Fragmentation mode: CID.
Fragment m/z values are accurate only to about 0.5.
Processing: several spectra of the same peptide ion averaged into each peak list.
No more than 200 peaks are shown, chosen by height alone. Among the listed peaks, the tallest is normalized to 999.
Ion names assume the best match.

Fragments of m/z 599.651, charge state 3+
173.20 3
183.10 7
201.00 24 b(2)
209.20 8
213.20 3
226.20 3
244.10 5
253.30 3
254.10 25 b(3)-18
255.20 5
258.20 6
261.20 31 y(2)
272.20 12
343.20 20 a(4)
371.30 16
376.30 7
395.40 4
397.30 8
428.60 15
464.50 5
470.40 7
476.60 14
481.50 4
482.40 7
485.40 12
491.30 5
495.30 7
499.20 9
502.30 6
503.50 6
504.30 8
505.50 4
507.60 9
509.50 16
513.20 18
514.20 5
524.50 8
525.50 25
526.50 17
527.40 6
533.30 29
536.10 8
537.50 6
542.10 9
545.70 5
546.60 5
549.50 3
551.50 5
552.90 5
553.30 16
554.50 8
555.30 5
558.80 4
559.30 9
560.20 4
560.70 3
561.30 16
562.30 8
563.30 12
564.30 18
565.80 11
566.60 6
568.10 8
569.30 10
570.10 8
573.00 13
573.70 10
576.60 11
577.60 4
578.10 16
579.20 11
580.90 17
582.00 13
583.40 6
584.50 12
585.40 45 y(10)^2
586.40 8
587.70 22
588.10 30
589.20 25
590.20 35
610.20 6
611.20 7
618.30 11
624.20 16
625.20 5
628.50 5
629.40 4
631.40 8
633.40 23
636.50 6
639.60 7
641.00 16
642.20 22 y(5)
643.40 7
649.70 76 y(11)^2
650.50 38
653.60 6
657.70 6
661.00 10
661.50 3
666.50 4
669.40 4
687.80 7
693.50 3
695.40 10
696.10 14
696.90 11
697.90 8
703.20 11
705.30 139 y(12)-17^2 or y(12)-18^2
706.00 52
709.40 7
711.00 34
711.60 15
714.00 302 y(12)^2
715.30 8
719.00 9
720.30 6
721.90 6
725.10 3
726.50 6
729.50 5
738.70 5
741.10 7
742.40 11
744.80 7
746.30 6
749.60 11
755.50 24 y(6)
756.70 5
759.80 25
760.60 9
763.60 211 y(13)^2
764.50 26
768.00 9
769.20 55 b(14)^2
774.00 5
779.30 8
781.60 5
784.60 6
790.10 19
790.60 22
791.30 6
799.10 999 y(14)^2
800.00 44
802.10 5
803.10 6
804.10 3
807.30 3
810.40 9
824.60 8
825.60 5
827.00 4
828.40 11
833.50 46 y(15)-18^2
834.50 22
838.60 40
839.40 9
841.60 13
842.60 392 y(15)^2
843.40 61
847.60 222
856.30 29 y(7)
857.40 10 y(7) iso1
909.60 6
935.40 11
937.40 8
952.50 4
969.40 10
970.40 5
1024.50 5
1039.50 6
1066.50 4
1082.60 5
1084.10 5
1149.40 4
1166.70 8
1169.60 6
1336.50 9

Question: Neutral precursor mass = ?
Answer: Using (m/z − 1.00728) × 3, the mass is 1795.931 Da.

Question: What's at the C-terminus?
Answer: The residue is lysine (K).

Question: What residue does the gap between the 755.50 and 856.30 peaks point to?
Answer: The difference is 100.80, which corresponds to threonine (T), residue mass 101.05.

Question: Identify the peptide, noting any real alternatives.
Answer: LSAVQESLITLEHDNK, probability 0.99